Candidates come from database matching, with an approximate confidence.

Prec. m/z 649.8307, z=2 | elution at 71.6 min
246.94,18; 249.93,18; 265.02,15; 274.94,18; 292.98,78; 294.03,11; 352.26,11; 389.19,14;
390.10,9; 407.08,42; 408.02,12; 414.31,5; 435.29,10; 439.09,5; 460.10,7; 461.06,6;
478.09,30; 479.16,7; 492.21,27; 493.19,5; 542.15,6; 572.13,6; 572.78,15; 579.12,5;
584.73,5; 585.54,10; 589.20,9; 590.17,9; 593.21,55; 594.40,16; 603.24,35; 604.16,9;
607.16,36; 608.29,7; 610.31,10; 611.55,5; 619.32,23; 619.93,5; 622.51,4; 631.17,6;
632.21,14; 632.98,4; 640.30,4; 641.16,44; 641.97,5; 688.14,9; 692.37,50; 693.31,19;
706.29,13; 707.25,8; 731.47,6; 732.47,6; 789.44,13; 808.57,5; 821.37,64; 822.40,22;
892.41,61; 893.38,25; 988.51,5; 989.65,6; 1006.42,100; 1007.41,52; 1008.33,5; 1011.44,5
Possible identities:
1. [+26.0157]-EHNAEVTGFIR: 85%
Modifications: an acetaldehyde adduct on the N-terminus
Calculated monoisotopic mass: 1297.6415 Da
Error: +4.1 ppm
Intensity explained: 74%
Protein: Elongation factor Ts (tsf, P0A6P3)
Residues: 248-258
Species: Escherichia coli
Order taken from the database: I10-R11
Fragment annotation: 265.02 -> a(2), 274.94 -> b(2)-H2O, 292.98 -> b(2), 389.19 -> b(3)-H2O, 407.08 -> b(3), 408.02 -> b(3)+i, 435.29 -> y(3), 460.10 -> b(4)-H2O, 478.09 -> b(4), 479.16 -> b(4)+i, 492.21 -> y(4), 493.19 -> y(4)+i, 572.13 -> y(10)(2+), 589.20 -> b(5)-H2O, 593.21 -> y(5), 594.40 -> y(5)+i, 607.16 -> b(5), 608.29 -> b(5)+i, 641.16 -> parent-H2O(2+), 688.14 -> b(6)-H2O, 692.37 -> y(6), 693.31 -> y(6)+i, 706.29 -> b(6), 707.25 -> b(6)+i, 821.37 -> y(7), 822.40 -> y(7)+i, 892.41 -> y(8), 893.38 -> y(8)+i, 988.51 -> y(9)-H2O, 1006.42 -> y(9), 1007.41 -> y(9)+i, 1011.44 -> b(9)

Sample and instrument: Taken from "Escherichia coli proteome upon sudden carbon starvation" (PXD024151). Organism of origin: Escherichia coli. Sample details: material: cells. Digested with trypsin. Which instrument and fragmentation? LTQ Orbitrap Elite and CID. Fragment masses are of low resolution, good to about 0.5 m/z.